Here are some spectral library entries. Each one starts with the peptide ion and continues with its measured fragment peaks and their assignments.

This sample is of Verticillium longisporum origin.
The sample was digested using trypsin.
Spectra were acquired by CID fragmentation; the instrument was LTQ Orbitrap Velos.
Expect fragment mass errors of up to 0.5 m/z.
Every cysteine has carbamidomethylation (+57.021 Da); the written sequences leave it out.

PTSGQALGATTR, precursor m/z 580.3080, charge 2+
199.30 8 b2
377.41 32 y3
405.46 14
418.39 7
448.33 13 y4
457.09 7
464.55 9
471.19 13 b5
472.54 30
479.66 7
480.65 11
489.55 7
502.33 7
504.41 15
505.44 79 y5
506.41 18 y5 13C
514.65 6
535.26 21
536.00 11
536.74 9
539.37 7
541.43 10
542.45 27 b6
549.60 7
552.34 16
553.36 14
557.47 42
558.68 19
560.63 9
561.79 62
562.44 86
563.20 19
564.93 8
566.41 8
567.59 67
570.55 100
571.56 87
616.48 8
618.51 38 y6
619.36 10 y6 13C
655.35 15 b7
688.78 19
689.54 47 y7
690.53 9 y7 13C
738.63 8
743.49 8
748.01 7
752.83 16
755.64 8 a9
768.11 19
778.90 17
780.93 10
783.23 8
803.77 7
807.98 7
817.30 11
874.54 17 y9
928.42 6
943.76 8 y10-H2O
961.58 77 y10
962.70 15 y10 13C
1062.63 7 y11
1063.60 11
1072.38 7
Confidence: secure

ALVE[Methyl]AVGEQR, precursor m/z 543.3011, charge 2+
175.22 5 y1
239.16 4
244.23 8
258.16 5
262.27 13
263.26 6
275.32 11
303.39 5 y2
314.15 4
327.10 8
328.21 4
332.29 12
396.18 15
414.24 18 y3-H2O
415.31 9
425.22 7
426.33 14
427.19 14 b4
429.27 10
432.33 7 y3
437.63 4
449.81 7
451.19 21
454.33 6
455.61 10
463.55 9
464.37 12
466.35 4
472.34 5 y4-NH3
489.35 53 y4
498.28 12 b5
507.31 9
508.46 9
521.62 4
524.29 100
525.33 47
526.32 4
527.27 4
533.48 59
534.35 14
535.02 6
588.51 19 y5
597.28 35 b6
654.31 8 b7
657.34 8
658.40 5
659.49 25 y6
754.04 4
755.33 7
756.53 11
757.57 11
783.52 7 b8
802.46 38 y7
820.50 5
821.28 6
822.23 13
827.80 13
828.79 9
898.92 5
899.57 7
901.64 14 y8
908.37 5
909.39 5
927.57 7
Confidence: probable